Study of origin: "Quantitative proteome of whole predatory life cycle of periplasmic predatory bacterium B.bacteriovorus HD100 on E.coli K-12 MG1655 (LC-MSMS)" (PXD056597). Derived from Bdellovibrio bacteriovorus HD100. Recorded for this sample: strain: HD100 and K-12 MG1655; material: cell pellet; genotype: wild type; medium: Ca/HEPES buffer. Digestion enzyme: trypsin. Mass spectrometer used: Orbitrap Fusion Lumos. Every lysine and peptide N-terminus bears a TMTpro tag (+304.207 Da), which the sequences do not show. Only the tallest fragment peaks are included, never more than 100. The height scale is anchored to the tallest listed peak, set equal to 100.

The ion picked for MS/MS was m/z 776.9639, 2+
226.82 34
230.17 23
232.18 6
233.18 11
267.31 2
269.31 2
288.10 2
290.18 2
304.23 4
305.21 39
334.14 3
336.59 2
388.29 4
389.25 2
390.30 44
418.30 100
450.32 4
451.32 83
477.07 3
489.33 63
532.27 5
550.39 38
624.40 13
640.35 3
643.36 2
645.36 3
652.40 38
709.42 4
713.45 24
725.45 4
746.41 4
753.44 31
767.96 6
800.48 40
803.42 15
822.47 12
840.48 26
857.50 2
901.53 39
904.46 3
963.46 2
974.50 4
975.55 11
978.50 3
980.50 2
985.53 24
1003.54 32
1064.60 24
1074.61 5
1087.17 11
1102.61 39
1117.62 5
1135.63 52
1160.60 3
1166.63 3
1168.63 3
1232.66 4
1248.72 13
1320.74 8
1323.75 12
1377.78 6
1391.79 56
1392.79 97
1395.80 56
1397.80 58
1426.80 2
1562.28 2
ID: IAYTSYVK (confidence 99%)
Formula: C61[13C]14H119N11[15N]4O19; Intensity explained: 61%; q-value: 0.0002; Order not fixed by the main ion series: none
Peak annotations:
451.32 y(1)
550.39 y(2)
713.45 y(3)
800.48 y(4)
901.53 y(5)
1064.60 y(6)
1135.63 y(7)
418.30 b(1)
489.33 b(2)
652.40 b(3)
753.44 b(4)
840.48 b(5)
1003.54 b(6)
1102.61 b(7)
1117.62 y(7)-18
822.47 b(5)-18
985.53 b(6)-18
390.30 a(1)
624.40 a(3)
725.45 a(4)
1074.61 a(7)
767.96 parent-18^2
305.21 cleaved tag